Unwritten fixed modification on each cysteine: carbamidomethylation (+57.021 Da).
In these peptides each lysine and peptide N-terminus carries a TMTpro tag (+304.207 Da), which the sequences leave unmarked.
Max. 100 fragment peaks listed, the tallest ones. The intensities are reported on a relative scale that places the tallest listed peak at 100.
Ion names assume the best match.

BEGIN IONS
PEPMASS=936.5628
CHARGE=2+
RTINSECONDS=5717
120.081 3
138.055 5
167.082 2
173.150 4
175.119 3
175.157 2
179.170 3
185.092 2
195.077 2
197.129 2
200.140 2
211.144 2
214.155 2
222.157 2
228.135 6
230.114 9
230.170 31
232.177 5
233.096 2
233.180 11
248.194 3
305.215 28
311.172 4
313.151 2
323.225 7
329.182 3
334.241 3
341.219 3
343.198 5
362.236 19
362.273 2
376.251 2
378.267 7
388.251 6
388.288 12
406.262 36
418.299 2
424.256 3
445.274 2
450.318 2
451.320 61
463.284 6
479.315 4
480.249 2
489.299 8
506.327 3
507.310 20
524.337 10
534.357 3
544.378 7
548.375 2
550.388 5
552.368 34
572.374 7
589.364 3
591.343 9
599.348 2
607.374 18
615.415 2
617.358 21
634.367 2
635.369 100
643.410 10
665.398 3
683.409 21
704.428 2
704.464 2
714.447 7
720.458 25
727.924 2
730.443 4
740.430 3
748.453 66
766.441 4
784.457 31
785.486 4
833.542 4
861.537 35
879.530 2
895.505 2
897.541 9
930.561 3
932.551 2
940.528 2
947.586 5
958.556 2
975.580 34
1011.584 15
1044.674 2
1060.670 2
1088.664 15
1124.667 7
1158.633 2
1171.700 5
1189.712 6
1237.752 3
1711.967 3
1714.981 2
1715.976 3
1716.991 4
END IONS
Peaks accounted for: [(451.320, "y(1)"), (552.368, "y(2)"), (683.409, "y(3)"), (784.457, "y(4)"), (897.541, "y(5)"), (1011.584, "y(6)"), (1124.667, "y(7)"), (1237.752, "y(8)"), (406.262, "b(1)"), (507.310, "b(2)"), (635.369, "b(3)"), (748.453, "b(4)"), (861.537, "b(5)"), (975.580, "b(6)"), (1088.664, "b(7)"), (1189.712, "b(8)"), (534.357, "y(2)-H2O"), (665.398, "y(3)-H2O"), (766.441, "y(4)-H2O"), (879.530, "y(5)-H2O"), (489.299, "b(2)-H2O"), (617.358, "b(3)-H2O"), (730.443, "b(4)-H2O"), (958.556, "b(6)-NH3"), (1171.700, "b(8)-H2O"), (378.267, "a(1)"), (479.315, "a(2)"), (607.374, "a(3)"), (720.458, "a(4)"), (833.542, "a(5)"), (947.586, "a(6)"), (1060.670, "a(7)"), (200.140, "internal IN-CO"), (228.135, "internal IN"), (230.114, "internal TQ"), (233.096, "internal TM"), (311.172, "internal NIT-H2O"), (329.182, "internal NIT"), (341.219, "internal IIN"), (343.198, "internal TQI"), (305.215, "whole tag")]
Sequences that fit:
1) TTQIINITMTK - 99%
Modifications: only the fixed ones | Formula: C70[13C]14H148N16[15N]4O24S | Calculated mass: 1871.1047 Da | Precursor error: +3.4 ppm | Share of listed intensity explained: 72% | Cleavages seen: 10 of 10 | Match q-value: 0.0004 | Source protein: Nuclear mitotic apparatus protein 1 (Numa1, E9Q7G0) | Location: 1793-1803 | Measured neutral mass: 1871.111 Da | Residues whose order the peaks leave open: none

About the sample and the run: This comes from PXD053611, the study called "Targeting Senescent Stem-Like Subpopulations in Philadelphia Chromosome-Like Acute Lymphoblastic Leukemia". The material is from Mus musculus. The study looks for mechanisms of therapeutic escape in CRLF2-rearranged Ph-like acute lymphoblastic leukemia patient-derived xenografts treated in vivo with the JAK inhibitor ruxolitinib. Leukemia cells harvested at five treatment timepoints from two xenograft models were combined in one TMT16 phosphoproteomics pool. The pool was fractionated, and each run is one fraction. Cells were lysed, digested, desalted and labelled with TMT16, then pooled. The pool was separated by high-pH HPLC into 40 fractions concatenated to 20. Phosphopeptides were enriched with TiO2 and analysed on a Q Exactive HF. Sample details: run type: fraction series; material: leukemia cells from xenograft; health: CRLF2-rearranged Ph-like B-cell acute lymphoblastic leukemia; treatment: ruxolitinib in vivo; extract: TiO2 phosphopeptide enrichment; mixed channels: ruxolitinib 0, 3, 7, 28, 56 days in two xenograft models; fraction: 19. The peptides result from digestion with trypsin. The peptide ions were fragmented by HCD; the mass spectrometer was Q Exactive HF.